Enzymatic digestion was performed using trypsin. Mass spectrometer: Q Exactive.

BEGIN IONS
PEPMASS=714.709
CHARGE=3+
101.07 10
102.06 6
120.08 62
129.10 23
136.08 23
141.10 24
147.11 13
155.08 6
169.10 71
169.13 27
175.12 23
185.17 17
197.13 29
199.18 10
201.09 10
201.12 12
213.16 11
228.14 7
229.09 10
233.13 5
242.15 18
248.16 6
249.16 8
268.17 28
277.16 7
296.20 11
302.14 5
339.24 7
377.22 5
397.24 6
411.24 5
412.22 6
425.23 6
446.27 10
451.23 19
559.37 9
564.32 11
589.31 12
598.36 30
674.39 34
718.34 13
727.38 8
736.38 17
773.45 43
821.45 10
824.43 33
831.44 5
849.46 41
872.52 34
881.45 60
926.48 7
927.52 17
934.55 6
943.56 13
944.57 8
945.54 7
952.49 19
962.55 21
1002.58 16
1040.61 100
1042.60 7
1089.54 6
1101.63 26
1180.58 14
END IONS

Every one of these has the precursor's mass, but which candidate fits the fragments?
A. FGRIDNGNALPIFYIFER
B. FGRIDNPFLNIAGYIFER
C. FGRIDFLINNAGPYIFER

FGRIDFLINNAGPYIFER, labeled C.

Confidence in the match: 99%
Marked peaks: 120.08 imm. F; 881.45 y7; 849.46 b7; 824.43 y6; 175.12 y1; 136.08 imm. Y; 962.55 b8; 952.49 y8; 451.23 y3; 736.38 b6; 1180.58 y10; 589.31 b5; 564.32 y4; 727.38 y5; 102.06 imm. E; 425.23 b7++; 934.55 a8; 831.44 b7-H2O